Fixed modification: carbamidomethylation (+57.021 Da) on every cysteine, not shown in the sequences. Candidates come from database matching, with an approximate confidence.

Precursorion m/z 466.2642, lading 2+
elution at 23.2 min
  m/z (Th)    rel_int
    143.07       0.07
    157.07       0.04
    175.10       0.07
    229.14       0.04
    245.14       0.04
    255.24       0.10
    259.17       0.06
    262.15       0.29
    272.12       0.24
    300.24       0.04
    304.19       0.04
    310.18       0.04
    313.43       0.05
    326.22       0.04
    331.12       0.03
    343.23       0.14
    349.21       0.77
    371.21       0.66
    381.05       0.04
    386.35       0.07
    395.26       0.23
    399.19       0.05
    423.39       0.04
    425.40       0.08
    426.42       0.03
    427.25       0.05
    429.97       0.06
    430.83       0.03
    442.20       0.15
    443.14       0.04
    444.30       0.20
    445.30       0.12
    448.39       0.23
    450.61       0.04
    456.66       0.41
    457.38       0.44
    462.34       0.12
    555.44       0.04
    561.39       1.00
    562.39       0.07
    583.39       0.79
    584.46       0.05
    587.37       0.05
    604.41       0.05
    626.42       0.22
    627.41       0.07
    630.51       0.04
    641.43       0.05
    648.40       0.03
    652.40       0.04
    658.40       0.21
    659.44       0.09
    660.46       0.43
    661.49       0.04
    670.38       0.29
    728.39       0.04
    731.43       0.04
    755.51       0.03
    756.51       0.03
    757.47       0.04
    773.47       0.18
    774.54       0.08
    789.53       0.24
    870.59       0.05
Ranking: {"AAEVVLSSR": "firm"}
Modifications: none | Calculated mass: 930.5134 Da | Share of listed intensity explained: 66% | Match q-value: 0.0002 | Organism: Mycobacterium tuberculosis | Order not fixed by the main ion series: none
Fragment annotation:
| m/z | ion |
|---|---|
| 143.07 | b2+ |
| 175.10 | y1+ |
| 245.14 | y2-NH3+ |
| 262.15 | y2+ |
| 272.12 | b3+ |
| 343.23 | a4+ |
| 349.21 | y3+ |
| 371.21 | b4+ |
| 395.26 | y7++ |
| 444.30 | y4-H2O+ |
| 457.38 | parent-H2O++ |
| 462.34 | y4+ |
| 561.39 | y5+ |
| 562.39 | y5+ isotope |
| 583.39 | b6+ |
| 584.46 | b6+ isotope |
| 652.40 | b7-H2O+ |
| 660.46 | y6+ |
| 661.49 | y6+ isotope |
| 670.38 | b7+ |
| 757.47 | b8+ |
| 789.53 | y7+ |

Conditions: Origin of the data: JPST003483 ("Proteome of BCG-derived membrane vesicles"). The biological source of the sample is Mycobacterium tuberculosis variant bovis BCG. Recorded for this sample: strain: BCG; material: membrane vesicles; extract: SDS-PAGE in-gel tryptic digest. The proteins underwent trypsin digestion. The instrument used was LTQ Orbitrap Velos Pro. Expect fragment mass errors of up to 0.5 m/z.